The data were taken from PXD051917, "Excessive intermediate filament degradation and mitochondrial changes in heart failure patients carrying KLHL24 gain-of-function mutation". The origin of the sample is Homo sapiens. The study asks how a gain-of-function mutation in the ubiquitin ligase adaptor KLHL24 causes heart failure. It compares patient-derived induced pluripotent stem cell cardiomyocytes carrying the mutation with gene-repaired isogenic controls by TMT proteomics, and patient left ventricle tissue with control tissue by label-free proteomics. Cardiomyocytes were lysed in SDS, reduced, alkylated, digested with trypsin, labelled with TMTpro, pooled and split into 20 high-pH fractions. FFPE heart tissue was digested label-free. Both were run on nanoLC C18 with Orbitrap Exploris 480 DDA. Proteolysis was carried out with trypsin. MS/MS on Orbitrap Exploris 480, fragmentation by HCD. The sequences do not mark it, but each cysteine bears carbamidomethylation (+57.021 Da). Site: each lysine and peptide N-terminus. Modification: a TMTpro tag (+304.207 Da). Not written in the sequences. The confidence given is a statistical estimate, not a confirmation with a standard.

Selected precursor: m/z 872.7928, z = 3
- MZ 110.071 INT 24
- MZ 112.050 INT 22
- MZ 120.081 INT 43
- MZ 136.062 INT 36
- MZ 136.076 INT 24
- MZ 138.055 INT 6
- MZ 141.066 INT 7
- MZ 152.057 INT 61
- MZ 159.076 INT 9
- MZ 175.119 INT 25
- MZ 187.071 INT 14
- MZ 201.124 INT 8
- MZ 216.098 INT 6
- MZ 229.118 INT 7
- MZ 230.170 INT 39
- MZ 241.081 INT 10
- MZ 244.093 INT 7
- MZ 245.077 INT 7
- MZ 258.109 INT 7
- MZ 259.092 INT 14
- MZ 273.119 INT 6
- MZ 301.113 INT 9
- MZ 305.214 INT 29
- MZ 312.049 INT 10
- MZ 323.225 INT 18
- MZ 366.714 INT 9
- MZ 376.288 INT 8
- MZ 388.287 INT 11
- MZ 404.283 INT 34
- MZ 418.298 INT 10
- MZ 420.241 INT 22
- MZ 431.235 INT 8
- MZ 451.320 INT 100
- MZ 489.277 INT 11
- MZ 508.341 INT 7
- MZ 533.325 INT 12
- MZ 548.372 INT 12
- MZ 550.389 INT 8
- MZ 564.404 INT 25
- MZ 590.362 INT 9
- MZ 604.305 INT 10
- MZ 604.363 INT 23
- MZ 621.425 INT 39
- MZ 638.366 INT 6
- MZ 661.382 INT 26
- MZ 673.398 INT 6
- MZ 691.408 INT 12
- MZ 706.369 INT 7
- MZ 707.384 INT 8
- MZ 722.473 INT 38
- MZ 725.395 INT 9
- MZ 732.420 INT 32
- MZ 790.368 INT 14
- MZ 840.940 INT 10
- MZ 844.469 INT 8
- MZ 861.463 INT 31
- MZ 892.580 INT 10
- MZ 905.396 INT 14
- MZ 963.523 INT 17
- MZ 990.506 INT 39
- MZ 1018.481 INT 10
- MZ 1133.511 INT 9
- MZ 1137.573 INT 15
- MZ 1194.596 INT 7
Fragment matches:
imm F	120.08
GT-H2O internal	141.07
GT internal	159.08
GE internal	187.07
GTG internal	216.10
EE-H2O internal	241.08
GGE internal	244.09
GAE internal	258.11
EE internal	259.09
GGGE internal	301.11
tag ion	305.21
b1	420.24
y1	451.32
b2	533.33
y2	564.40
b3	604.36
y3	621.43
b4	661.38
y4	722.47
b5	732.42
b6	861.46
y6	892.58
b7	990.51
b8	1137.57
b9	1194.60
Putative IDs:
1. DLAGAEEFGGGEEGTGLTGIK | confident, 99%
PTMs: only the fixed ones | Molecular formula: C101[13C]14H184N24[15N]4O40 | Monoisotopic mass: 2615.3576 Da | Precursor error: -0.4 ppm | Matched intensity: 51% | Cleavages seen: 14 of 20 | Taxon: Homo sapiens | Measured neutral mass: 2615.357 Da